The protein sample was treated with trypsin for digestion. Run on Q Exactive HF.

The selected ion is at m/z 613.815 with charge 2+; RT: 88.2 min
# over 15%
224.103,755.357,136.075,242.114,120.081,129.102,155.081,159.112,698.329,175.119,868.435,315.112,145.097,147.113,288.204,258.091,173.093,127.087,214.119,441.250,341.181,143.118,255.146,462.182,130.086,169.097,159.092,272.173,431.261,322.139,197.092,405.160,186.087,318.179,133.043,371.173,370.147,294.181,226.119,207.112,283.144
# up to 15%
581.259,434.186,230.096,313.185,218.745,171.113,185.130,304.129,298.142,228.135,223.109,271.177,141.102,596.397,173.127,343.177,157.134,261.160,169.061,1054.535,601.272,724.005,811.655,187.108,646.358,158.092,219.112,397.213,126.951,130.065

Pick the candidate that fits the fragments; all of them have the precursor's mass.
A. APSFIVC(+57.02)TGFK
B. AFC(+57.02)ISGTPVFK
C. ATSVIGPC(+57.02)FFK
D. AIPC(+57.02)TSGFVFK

The answer is C.

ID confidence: 99%
Annotated peaks: 120.081 immonium F; 129.102 y1-H2O; 130.086 y1-NH3; 133.043 immonium C(cam); 145.097 a2; 147.113 y1; 155.081 b2-H2O; 173.093 b2; 242.114 b3-H2O; 294.181 y2; 315.112 internal GPC(+57.02); 341.181 b4-H2O; 405.160 internal PC(+57.02)F; 441.250 y3; 462.182 internal GPC(+57.02)F; 601.272 y4; 698.329 y5; 755.357 y6; 868.435 y7; 1054.535 y9